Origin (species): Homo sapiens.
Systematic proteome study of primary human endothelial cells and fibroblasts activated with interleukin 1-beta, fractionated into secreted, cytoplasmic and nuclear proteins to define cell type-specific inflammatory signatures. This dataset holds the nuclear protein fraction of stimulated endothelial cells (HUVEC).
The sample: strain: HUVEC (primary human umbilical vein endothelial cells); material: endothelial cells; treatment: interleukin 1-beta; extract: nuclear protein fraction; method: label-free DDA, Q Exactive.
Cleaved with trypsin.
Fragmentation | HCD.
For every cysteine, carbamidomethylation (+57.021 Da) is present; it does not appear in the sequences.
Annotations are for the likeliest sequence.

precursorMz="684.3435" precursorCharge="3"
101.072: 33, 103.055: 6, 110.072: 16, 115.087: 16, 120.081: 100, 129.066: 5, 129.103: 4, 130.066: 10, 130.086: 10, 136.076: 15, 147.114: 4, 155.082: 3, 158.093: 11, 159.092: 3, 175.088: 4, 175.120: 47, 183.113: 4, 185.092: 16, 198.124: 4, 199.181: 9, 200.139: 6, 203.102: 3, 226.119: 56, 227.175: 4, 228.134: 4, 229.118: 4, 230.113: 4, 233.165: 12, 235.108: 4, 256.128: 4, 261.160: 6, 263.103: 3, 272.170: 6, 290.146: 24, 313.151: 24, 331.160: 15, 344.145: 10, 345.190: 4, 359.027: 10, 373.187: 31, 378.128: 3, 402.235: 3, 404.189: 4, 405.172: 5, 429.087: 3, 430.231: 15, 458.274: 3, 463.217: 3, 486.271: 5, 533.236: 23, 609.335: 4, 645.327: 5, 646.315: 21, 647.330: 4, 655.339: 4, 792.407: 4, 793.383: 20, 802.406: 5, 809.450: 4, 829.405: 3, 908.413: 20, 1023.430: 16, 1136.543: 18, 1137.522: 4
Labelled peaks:
- 175.120: y1
- 290.146: y2
- 405.172: y3
- 533.236: y4
- 646.315: y5
- 793.383: y6
- 908.413: y7
- 1023.430: y8
- 203.102: b2
- 331.160: b3
- 430.231: b4
- 655.339: b6
- 802.406: b7
- 158.093: y1-NH3
- 185.092: b2-H2O
- 313.151: b3-H2O
- 402.235: a4
- 198.124: internal PQ-CO
- 199.181: internal IL-CO
- 200.139: internal QV-CO
- 226.119: internal PQ
- 227.175: internal IL
- 228.134: internal QV
- 229.118: internal LD
- 230.113: internal TQ
- 233.165: internal FI-CO
- 235.108: internal DF-CO
- 261.160: internal FI
- 263.103: internal DF
- 344.145: internal LDD
- 373.187: internal PQF
- 378.128: internal DDF
- 486.271: internal PQFI
- 101.072: immonium Q
- 120.081: immonium F
Ranked matches:
#1 TTQVPQFILDDFIQN[+0.9840]DR [0.90]
#2 TTQVPQFILDDFIQ[+0.9840]NDR [0.05]
Positional isomers that this scan does not fully resolve.
Modifications: deamidation on N15
Molecular formula: C91H139N23O31
Explained intensity: 76%
Backbone bonds with an ion: 13 of 16
Protein: ATP-dependent RNA helicase A (DHX9, Q08211)
Protein positions: 418-434
Residues the ladder does not order: P5-Q6